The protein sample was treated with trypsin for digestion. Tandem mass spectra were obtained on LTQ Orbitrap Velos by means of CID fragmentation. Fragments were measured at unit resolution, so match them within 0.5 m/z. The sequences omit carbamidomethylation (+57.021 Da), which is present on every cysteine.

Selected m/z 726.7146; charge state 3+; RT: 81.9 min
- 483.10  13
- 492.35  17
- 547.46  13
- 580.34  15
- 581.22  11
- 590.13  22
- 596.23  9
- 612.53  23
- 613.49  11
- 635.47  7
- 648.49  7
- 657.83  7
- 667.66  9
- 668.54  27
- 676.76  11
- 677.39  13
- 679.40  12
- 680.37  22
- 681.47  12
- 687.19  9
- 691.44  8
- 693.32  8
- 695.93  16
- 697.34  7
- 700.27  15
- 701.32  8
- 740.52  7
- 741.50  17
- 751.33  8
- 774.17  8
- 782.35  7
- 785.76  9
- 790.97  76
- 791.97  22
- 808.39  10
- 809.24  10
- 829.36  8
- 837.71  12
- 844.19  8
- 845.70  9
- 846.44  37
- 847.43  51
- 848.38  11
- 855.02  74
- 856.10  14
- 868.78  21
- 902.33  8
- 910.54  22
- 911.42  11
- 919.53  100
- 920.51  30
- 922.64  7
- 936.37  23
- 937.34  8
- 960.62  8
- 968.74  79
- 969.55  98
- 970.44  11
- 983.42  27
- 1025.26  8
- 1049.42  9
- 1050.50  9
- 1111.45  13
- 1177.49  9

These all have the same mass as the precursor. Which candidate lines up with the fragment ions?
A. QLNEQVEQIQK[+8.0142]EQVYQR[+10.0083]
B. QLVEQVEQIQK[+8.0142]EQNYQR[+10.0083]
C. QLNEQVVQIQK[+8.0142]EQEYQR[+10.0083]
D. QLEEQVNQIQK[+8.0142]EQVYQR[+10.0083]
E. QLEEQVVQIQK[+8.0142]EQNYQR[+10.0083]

B

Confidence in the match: 99%
Annotated peaks:
492.35,y7^2
590.13,y4
676.76,y10^2
680.37,b6-NH3
681.47,b6-NH3 isotope
697.34,b6
700.27,y5-H2O
741.50,y11^2
790.97,y12^2
808.39,b7-H2O
847.43,y6
848.38,y6 isotope
855.02,y13^2
919.53,y14^2
968.74,y15^2
983.42,y7
1111.45,y8